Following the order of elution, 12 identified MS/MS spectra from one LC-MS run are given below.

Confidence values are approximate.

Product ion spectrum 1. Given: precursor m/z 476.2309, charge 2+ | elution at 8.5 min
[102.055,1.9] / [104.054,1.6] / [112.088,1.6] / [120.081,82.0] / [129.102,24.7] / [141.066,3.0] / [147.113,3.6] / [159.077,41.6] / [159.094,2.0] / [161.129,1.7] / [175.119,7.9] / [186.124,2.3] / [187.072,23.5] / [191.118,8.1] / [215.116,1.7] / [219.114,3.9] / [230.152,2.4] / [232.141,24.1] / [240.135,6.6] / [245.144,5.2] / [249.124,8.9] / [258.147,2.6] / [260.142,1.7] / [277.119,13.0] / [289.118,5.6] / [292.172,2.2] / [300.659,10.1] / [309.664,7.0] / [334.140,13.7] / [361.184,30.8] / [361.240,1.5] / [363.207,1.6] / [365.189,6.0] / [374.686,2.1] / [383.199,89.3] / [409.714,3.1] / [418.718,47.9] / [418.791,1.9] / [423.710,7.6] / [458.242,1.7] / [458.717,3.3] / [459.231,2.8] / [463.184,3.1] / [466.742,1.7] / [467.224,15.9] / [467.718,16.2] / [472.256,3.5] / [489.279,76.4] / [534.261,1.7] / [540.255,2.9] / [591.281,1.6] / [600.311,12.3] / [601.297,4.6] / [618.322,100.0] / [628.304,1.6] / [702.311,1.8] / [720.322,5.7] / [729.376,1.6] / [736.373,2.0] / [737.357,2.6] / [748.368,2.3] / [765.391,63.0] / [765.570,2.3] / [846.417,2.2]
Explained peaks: 175.119 y1+; 232.141 y2+; 361.184 y3+; 489.279 y4+; 245.144 y4++; 618.322 y5+; 309.664 y5++; 765.391 y6+; 383.199 y6++; 418.718 y7++; 187.072 b2+; 334.140 b3+; 463.184 b4+; 591.281 b5+; 720.322 b6+; 215.116 y2-NH3+; 472.256 y4-NH3+; 600.311 y5-H2O+; 601.297 y5-NH3+; 300.659 y5-H2O++; 748.368 y6-NH3+; 374.686 y6-NH3++; 409.714 y7-H2O++; 702.311 b6-H2O+; 159.077 a2+; 467.224 prec-H2O++; 467.718 prec-NH3++; 191.118 internal-AF-CO; 219.114 internal-AF; 230.152 internal-EK-CO; 240.135 internal-EK-H2O; 249.124 internal-FE-CO; 258.147 internal-EK; 277.119 internal-FE; 534.261 internal-FEKE; 102.055 imm. E; 112.088 imm. R-NH3; 120.081 imm. F
Proposed sequence: DAFEKEGR (0.99)
Modifications: none
Matched intensity: 89%
Residues the ladder does not order: none

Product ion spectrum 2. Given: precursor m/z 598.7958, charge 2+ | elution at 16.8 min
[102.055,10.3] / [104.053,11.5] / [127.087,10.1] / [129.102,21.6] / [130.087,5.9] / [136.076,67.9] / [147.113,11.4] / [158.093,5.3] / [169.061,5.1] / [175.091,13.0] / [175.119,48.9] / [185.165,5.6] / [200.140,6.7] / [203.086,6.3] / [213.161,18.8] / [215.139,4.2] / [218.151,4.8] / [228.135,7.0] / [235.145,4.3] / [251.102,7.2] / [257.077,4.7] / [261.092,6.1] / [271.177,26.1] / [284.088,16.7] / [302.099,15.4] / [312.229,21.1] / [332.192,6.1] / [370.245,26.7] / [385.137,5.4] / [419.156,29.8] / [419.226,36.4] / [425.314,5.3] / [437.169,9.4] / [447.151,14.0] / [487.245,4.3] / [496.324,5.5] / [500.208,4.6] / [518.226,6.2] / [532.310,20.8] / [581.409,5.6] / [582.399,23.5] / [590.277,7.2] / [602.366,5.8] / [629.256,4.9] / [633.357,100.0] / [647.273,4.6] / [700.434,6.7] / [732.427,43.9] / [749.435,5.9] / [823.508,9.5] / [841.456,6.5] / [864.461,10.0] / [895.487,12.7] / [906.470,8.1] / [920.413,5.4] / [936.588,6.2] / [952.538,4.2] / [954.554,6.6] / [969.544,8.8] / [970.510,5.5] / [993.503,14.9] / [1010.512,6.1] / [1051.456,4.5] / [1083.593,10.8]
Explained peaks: 147.113 y1+; 218.151 y2+; 332.192 y3+; 419.226 y4+; 532.310 y5+; 633.357 y6+; 732.427 y7+; 895.487 y8+; 1010.512 y9+; 302.099 b3+; 129.102 y1-H2O+; 130.087 y1-NH3+; 200.140 y2-H2O+; 169.061 b2-H2O+; 284.088 b3-H2O+; 447.151 b4-H2O+; 647.273 b6-H2O+; 102.055 a1+; 590.277 prec-NH3++; 215.139 internal-TI; 136.076 imm. Y
Proposed sequence: EGDYVTISNAK (0.99)
Modifications: none
Matched intensity: 49%
Residues the ladder does not order: E1-G2

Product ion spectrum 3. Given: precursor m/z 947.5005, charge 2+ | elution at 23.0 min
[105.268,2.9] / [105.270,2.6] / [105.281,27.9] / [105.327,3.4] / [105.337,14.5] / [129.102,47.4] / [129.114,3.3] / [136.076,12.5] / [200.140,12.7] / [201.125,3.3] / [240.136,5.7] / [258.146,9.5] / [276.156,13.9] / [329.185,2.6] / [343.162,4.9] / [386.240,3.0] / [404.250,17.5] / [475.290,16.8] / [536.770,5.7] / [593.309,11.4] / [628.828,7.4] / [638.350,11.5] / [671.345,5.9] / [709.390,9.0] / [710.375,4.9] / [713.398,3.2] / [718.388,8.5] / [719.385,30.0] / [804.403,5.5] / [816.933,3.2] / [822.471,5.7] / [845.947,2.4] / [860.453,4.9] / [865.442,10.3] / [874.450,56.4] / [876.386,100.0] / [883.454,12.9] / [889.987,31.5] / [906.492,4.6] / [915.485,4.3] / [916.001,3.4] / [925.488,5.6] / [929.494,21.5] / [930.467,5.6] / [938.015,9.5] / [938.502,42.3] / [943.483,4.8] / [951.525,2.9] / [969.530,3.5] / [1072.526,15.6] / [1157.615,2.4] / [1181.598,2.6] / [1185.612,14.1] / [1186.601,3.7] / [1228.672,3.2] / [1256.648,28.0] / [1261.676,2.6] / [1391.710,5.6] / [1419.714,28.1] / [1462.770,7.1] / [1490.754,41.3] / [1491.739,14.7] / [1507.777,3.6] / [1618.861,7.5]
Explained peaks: 276.156 y2+; 404.250 y3+; 475.290 y4+; 638.350 y5+; 709.390 y6+; 822.471 y7+; 951.525 y8+; 1181.598 y10+; 889.987 y15++; 343.162 b3+; 713.398 b6+; 943.483 b8+; 1072.526 b9+; 536.770 b9++; 1185.612 b10+; 593.309 b10++; 1256.648 b11+; 628.828 b11++; 1419.714 b12+; 1490.754 b13+; 1618.861 b14+; 874.450 b15++; 129.102 y1-H2O+; 258.146 y2-H2O+; 386.240 y3-H2O+; 925.488 b8-H2O+; 865.442 b15-H2O++; 201.125 a2+; 915.485 a8+; 1157.615 a10+; 1391.710 a12+; 938.502 prec-H2O++; 200.140 internal-AK; 329.185 internal-NLT; 129.114 imm. R; 136.076 imm. Y
Proposed sequence: DLNLTRTEEIAYAKEK (0.99)
Modifications: none
Matched intensity: 61%
Residues the ladder does not order: L2-N3, L4-R6, T7-E8

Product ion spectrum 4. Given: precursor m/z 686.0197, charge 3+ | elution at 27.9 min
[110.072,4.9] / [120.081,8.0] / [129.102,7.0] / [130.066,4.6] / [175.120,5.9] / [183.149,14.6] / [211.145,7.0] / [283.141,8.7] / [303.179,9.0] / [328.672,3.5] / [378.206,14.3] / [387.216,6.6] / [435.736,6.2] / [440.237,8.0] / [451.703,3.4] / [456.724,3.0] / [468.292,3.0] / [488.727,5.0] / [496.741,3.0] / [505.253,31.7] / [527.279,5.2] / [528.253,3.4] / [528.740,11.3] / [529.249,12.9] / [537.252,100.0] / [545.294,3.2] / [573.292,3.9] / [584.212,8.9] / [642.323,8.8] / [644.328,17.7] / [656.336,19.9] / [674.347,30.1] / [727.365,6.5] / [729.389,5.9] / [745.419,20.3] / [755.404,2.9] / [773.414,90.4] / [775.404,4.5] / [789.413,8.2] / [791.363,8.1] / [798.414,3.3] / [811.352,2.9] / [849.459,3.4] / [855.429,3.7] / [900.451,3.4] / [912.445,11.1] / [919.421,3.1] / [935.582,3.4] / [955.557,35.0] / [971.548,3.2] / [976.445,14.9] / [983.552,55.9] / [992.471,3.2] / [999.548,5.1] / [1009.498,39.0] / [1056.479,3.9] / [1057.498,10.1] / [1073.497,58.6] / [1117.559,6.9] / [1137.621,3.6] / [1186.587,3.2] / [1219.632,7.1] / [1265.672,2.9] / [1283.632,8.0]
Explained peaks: 175.120 y1+; 303.179 y2+; 440.237 y3+; 644.328 y5+; 791.363 y6+; 919.421 y7+; 976.445 y8+; 488.727 y8++; 1073.497 y9+; 537.252 y9++; 1186.587 y10+; 1283.632 y11+; 642.323 y11++; 387.216 b3+; 674.347 b5+; 773.414 b6+; 435.736 b7++; 983.552 b8+; 1137.621 b10+; 727.365 y6-CH4SO+; 855.429 y7-CH4SO+; 451.703 y7-NH3++; 912.445 y8-CH4SO+; 456.724 y8-CH4SO++; 1009.498 y9-CH4SO+; 1056.479 y9-NH3+; 505.253 y9-CH4SO++; 528.740 y9-NH3++; 1219.632 y11-CH4SO+; 120.081 b2-NH3++; 656.336 b5-H2O+; 328.672 b5-H2O++; 755.404 b6-H2O+; 378.206 b6-H2O++; 745.419 a6+; 955.557 a8+; 183.149 internal-PL-CO; 211.145 internal-PL; 283.141 internal-PGQ; 110.072 imm. H
Proposed sequence: RVMWTVPLPGQM[+15.9949]GFHQR (0.99)
Modifications: oxidation on M12
Matched intensity: 85%
Residues the ladder does not order: R1-M3, W4-T5, G13-F14

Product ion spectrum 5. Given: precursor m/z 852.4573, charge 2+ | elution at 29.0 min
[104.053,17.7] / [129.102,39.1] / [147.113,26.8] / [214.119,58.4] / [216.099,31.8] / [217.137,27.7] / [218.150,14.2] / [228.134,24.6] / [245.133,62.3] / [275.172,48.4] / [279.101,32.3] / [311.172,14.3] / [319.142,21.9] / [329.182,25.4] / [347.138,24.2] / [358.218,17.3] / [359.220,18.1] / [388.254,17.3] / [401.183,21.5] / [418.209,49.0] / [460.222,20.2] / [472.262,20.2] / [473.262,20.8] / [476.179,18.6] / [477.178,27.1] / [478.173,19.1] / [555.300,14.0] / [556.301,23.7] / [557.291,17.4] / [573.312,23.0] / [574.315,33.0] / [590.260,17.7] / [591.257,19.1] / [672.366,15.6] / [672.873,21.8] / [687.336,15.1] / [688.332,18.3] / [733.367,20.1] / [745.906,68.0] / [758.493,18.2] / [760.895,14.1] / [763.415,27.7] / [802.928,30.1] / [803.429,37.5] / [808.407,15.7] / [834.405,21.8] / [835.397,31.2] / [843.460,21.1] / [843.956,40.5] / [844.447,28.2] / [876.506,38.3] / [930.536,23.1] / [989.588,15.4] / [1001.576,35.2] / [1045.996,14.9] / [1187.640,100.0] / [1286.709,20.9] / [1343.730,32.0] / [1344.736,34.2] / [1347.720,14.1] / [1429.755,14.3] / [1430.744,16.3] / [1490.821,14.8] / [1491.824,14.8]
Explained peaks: 763.415 y6+; 876.506 y7+; 989.588 y8+; 1347.720 y11+; 808.407 y14-NH3++; 843.460 prec-H2O++; 843.956 prec-NH3++; 104.053 imm. M
Proposed sequence: ALTADDQIISIEKMR (0.90)
Modifications: none
Matched intensity: 11%
Residues the ladder does not order: A1-A4, D5-Q7, S10-R15

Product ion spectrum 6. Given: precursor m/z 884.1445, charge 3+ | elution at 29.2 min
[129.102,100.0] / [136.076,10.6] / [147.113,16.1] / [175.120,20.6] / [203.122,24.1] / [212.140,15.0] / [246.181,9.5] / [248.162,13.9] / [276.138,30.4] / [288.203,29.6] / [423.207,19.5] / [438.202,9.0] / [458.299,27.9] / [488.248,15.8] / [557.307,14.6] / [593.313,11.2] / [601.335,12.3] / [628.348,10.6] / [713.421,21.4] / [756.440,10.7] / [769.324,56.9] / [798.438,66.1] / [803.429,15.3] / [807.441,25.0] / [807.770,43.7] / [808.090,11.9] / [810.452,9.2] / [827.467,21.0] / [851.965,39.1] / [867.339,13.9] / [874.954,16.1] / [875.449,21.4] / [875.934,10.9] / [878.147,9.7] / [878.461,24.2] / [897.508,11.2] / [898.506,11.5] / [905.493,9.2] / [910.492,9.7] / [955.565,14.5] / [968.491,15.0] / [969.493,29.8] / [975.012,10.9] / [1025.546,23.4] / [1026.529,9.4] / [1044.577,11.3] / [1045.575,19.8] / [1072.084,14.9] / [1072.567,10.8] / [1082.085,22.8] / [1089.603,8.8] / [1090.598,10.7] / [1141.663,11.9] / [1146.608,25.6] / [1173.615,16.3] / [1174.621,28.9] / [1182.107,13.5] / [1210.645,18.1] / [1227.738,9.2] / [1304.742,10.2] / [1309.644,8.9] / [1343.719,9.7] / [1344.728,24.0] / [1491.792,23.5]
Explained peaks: 147.113 y1+; 246.181 y2+; 713.421 y6+; 827.467 y7+; 955.565 y8+; 1141.663 y10+; 1304.742 y11+; 803.429 y14++; 910.492 y16++; 975.012 y17++; 1025.546 y18++; 1082.085 y19++; 1146.608 y20++; 1210.645 y21++; 807.441 y21+++; 488.248 b4+; 601.335 b5+; 1045.575 b9+; 969.493 b17++; 129.102 y1-H2O+; 203.122 a2+; 878.147 prec-H2O+++; 878.461 prec-NH3+++; 136.076 imm. Y; 807.770 y21+++ iso1
Proposed sequence: MVKELTETLATEYSVKNPQIEVK (0.99)
Modifications: none
Matched intensity: 44%
Residues the ladder does not order: M1-V2, T8-L9, A10-E12, S14-V15, P18-E21
Looks chimeric with: M[+15.9949]KFGIEFVPNEPITK, charge 2, m/z 883.47; its peaks: 248.162 y2+; 276.138 b2+; 423.207 b3+; 458.299 y4+; 593.313 b5+; 798.438 y7+; 897.508 y8+; 968.491 b8+; 1044.577 y9+; 1173.615 y10+; 1343.719 y12+

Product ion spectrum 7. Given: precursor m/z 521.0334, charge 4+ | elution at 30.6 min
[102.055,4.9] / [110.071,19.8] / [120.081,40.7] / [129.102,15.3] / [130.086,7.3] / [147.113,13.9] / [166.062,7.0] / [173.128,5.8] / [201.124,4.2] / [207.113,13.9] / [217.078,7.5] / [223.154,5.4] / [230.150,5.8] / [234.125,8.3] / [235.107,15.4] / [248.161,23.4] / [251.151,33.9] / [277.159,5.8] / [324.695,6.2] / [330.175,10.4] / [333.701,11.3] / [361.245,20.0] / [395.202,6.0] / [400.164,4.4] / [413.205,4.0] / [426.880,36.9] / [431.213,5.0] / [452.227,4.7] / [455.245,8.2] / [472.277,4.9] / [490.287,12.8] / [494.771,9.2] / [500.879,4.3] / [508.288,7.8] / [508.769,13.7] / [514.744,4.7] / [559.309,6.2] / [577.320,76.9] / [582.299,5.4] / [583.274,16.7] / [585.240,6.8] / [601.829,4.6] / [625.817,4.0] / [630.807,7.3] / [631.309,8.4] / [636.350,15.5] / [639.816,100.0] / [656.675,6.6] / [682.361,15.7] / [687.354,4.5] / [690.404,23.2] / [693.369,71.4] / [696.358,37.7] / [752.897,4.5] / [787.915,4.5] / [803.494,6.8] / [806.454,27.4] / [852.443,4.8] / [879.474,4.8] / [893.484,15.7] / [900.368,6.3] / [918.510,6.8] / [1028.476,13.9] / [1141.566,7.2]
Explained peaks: 147.113 y1+; 248.161 y2+; 361.245 y3+; 490.287 y4+; 577.320 y5+; 690.404 y6+; 803.494 y7+; 918.510 y8+; 601.829 y10++; 656.675 y17+++; 251.151 b2+; 879.474 b8+; 508.769 b9++; 582.299 b10++; 639.816 b11++; 426.880 b11+++; 696.358 b12++; 752.897 b13++; 129.102 y1-H2O+; 130.086 y1-NH3+; 230.150 y2-H2O+; 472.277 y4-H2O+; 559.309 y5-H2O+; 630.807 b11-H2O++; 631.309 b11-NH3++; 687.354 b12-H2O++; 223.154 a2+; 173.128 internal-SI-CO; 201.124 internal-SI; 400.164 internal-HFD; 431.213 internal-SELT; 102.055 imm. E; 110.071 imm. H; 120.081 imm. F
Proposed sequence: LHKDSINAHFDILSELTK (0.99)
Modifications: none
Matched intensity: 63%
Residues the ladder does not order: K3-A8

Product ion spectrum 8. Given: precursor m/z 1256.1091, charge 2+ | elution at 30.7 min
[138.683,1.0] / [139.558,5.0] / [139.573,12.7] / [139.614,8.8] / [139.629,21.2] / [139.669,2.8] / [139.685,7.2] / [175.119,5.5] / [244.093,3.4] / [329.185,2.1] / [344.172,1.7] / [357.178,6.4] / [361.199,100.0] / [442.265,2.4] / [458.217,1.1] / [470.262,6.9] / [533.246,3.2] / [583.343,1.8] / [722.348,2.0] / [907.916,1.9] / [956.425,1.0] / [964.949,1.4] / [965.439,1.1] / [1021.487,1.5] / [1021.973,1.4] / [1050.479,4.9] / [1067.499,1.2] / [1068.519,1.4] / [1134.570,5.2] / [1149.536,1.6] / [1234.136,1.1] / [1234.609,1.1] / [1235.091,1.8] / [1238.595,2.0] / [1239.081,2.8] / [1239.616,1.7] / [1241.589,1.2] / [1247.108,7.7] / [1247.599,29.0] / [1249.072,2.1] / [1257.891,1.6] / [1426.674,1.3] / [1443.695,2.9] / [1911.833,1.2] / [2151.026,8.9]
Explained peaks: 175.119 y1+; 361.199 y2+; 533.246 y4+; 1067.499 y9+; 1443.695 y12+; 722.348 y12++; 907.916 y16++; 964.949 y17++; 1021.487 y18++; 1134.570 y20++; 244.093 b3+; 357.178 b4+; 470.262 b5+; 583.343 b6+; 1068.519 b11+; 2151.026 b21+; 344.172 y2-NH3+; 458.217 y3-H2O+; 1050.479 y9-NH3+; 1149.536 y10-NH3+; 1911.833 y17-NH3+; 956.425 y17-NH3++; 1426.674 b14-H2O+; 329.185 a4+; 442.265 a5+; 1247.108 prec-H2O++; 1247.599 prec-NH3++
Proposed sequence: GGEIIINGNAENYVGSAYRGDWR (0.90)
Modifications: none
Matched intensity: 73%
Residues the ladder does not order: G1-E3, G8-E11, N12-V14, G15-R19, G20-D21

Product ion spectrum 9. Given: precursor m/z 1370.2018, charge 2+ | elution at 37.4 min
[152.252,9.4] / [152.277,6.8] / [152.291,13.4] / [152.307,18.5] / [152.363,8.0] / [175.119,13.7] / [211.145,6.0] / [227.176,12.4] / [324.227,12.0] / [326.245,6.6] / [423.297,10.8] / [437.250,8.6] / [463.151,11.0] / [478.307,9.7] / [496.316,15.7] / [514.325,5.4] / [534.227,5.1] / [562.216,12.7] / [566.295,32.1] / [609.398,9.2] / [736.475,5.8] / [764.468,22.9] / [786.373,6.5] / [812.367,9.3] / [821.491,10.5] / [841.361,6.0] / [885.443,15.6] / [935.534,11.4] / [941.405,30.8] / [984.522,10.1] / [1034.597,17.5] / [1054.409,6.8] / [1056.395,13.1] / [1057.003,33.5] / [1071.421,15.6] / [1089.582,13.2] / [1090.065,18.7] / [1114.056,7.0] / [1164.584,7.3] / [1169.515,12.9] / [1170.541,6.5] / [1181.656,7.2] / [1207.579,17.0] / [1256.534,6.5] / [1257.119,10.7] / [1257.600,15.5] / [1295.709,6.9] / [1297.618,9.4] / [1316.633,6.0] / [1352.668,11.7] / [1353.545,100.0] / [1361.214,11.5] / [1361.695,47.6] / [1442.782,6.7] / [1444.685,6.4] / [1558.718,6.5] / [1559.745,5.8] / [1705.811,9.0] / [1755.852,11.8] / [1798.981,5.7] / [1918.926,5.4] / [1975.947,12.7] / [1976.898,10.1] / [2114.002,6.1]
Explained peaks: 175.119 y1+; 437.250 y3+; 566.295 y4+; 812.367 y6+; 941.405 y7+; 1169.515 y9+; 1297.618 y10+; 1444.685 y11+; 1558.718 y12+; 1705.811 y13+; 1918.926 y15+; 1975.947 y16+; 1057.003 y17++; 1207.579 y20++; 1257.119 y21++; 227.176 b2+; 326.245 b3+; 514.325 b5+; 764.468 b7+; 821.491 b8+; 935.534 b9+; 1034.597 b10+; 1181.656 b11+; 1295.709 b12+; 1442.782 b13+; 1798.981 b16+; 496.316 b5-H2O+; 609.398 b6-H2O+; 736.475 a7+; 1361.214 prec-H2O++; 1361.695 prec-NH3++
Proposed sequence: LIVSTIHGNVFNFKIDEMDEYVR (0.99)
Modifications: none
Matched intensity: 50%
Residues the ladder does not order: S4-T5, I15-D16, M18-D19, Y21-V22

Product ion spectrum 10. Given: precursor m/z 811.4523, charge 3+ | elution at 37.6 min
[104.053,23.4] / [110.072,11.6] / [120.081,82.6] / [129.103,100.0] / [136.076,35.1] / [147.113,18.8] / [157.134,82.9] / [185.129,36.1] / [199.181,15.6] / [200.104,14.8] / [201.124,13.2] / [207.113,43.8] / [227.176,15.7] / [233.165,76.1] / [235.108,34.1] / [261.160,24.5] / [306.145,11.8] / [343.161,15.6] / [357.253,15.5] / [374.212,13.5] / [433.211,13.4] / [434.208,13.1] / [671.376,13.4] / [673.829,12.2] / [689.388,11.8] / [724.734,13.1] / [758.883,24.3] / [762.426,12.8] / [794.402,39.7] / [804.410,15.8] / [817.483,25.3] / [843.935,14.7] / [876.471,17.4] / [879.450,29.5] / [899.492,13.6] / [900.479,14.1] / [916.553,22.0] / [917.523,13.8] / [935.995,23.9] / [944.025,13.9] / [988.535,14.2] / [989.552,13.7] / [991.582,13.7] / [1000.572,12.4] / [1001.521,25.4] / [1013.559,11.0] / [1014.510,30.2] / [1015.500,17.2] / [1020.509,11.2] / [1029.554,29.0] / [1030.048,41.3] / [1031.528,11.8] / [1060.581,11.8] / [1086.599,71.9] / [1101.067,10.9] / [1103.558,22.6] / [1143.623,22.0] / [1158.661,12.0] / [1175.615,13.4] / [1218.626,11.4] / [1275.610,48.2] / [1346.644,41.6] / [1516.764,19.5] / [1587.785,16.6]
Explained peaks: 147.113 y1+; 817.483 y7+; 916.553 y8+; 1158.661 y10+; 944.025 y16++; 1000.572 y17++; 1086.599 y19++; 724.734 y19+++; 762.426 y20+++; 261.160 b2+; 433.211 b4+; 1143.623 b20++; 129.103 y1-H2O+; 1015.500 b9-NH3+; 233.165 a2+; 120.081 imm. F
Proposed sequence: FLGDIDDKKLEEIVNSDLKIK (0.90)
Modifications: none
Matched intensity: 34%
Residues the ladder does not order: G3-D4, D6-E11, E12-I13, N15-I20
Looks chimeric with: AYAQMIAVAGLAGDDALDEDLKGK, charge 3, m/z 812.41; its peaks: 235.108 b2+; 306.145 b3+; 434.208 b4+; 689.388 y6+; 804.410 y7+; 988.535 y9+; 1103.558 y10+; 1275.610 y12+; 1346.644 y13+; 1516.764 y15+; 1587.785 y16+

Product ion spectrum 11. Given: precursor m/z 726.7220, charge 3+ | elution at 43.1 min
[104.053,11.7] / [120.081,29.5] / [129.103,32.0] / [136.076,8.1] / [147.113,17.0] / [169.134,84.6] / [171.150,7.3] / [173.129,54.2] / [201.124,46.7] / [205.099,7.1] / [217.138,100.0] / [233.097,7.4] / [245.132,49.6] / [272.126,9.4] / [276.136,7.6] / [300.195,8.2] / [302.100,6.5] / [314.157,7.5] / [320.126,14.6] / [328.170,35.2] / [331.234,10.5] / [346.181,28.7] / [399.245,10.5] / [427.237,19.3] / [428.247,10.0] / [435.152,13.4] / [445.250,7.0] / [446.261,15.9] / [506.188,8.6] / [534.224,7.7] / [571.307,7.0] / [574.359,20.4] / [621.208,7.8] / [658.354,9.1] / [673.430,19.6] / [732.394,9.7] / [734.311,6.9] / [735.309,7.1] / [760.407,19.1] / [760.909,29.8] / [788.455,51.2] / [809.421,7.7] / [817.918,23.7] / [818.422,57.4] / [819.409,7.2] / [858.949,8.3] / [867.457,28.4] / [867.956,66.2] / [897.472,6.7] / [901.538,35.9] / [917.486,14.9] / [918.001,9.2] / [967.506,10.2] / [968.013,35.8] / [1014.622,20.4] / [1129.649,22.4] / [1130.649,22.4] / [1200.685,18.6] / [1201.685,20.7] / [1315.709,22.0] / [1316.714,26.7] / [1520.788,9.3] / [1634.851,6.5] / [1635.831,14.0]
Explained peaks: 147.113 y1+; 331.234 y3+; 446.261 y4+; 574.359 y5+; 673.430 y6+; 788.455 y7+; 901.538 y8+; 1014.622 y9+; 1129.649 y10+; 1200.685 y11+; 1315.709 y12+; 658.354 y12++; 760.407 y14++; 1634.851 y15+; 817.918 y15++; 867.457 y16++; 967.506 y18++; 245.132 b2+; 346.181 b3+; 445.250 b4+; 129.103 y1-H2O+; 201.124 y2-NH3+; 428.247 y4-H2O+; 858.949 y16-NH3++; 328.170 b3-H2O+; 427.237 b4-H2O+; 217.138 a2+; 205.099 internal-GF; 233.097 internal-MT; 272.126 internal-VDG; 300.195 internal-TVV; 302.100 internal-DAD; 320.126 internal-DGF; 435.152 internal-DGFD; 104.053 imm. M; 120.081 imm. F; 760.909 y14++ iso1; 1130.649 y10+ iso1; 1201.685 y11+ iso1; 1316.714 y12+ iso1
Proposed sequence: LMTVVDGFDADLIDVKDLAK (0.99)
Modifications: none
Matched intensity: 66%
Residues the ladder does not order: L1-M2, G7-F8, L18-A19

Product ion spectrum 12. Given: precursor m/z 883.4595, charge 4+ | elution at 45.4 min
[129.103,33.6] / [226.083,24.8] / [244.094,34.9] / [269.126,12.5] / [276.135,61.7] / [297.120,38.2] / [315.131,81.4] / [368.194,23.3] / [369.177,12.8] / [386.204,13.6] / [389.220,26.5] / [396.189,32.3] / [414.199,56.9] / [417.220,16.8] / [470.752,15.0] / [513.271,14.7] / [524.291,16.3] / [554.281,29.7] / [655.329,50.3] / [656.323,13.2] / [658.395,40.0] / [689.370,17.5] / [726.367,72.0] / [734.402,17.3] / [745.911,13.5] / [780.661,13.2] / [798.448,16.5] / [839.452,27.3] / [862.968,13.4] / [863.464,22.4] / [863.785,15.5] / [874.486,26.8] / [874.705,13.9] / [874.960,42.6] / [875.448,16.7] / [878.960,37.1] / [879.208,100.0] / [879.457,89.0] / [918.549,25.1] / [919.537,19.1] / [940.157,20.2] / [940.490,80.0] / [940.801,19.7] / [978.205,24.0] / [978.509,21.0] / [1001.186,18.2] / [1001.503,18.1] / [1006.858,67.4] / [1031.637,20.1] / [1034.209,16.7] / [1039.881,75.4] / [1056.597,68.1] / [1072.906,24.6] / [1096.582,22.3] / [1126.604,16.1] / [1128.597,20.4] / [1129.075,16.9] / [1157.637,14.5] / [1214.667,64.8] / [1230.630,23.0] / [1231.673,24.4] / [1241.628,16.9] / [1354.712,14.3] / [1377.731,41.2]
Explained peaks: 417.220 y3+; 554.281 y4+; 655.329 y5+; 726.367 y6+; 839.452 y7+; 940.490 y8+; 470.752 y8++; 1126.604 y10+; 1241.628 y11+; 1354.712 y12+; 734.402 y13++; 798.448 y14++; 862.968 y15++; 1230.630 y22++; 863.464 y23+++; 940.157 y25+++; 1006.858 y27+++; 1039.881 y28+++; 1072.906 y29+++; 1096.582 y30+++; 244.094 b2+; 315.131 b3+; 414.199 b4+; 513.271 b5+; 1128.597 b11+; 269.126 y4-NH3++; 226.083 b2-H2O+; 297.120 b3-H2O+; 396.189 b4-H2O+; 386.204 a4+; 878.960 prec-H2O++++; 879.208 prec-NH3++++; 879.457 prec-NH3++++ iso1
Proposed sequence: ENAVVSLTEKGFSSEDIEKILDSVTIATHNQR (0.99)
Modifications: none
Matched intensity: 60%
Residues the ladder does not order: E1-N2, S6-L7, T8-E9, F12-I17, S23-V24, N30-R32

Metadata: Species listed for the study: Nitratidesulfovibrio vulgaris str. Hildenborough and Methanococcus maripaludis S2. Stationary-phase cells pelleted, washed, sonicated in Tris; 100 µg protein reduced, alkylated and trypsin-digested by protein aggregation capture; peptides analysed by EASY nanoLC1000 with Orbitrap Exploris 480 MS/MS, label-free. The sample: treatment: monoculture; material: whole cells; medium: CCMA medium, anaerobic, 37 °C; time: stationary phase. Proteins were cut into peptides with trypsin. Data were collected with HCD fragmentation on Orbitrap Exploris 480.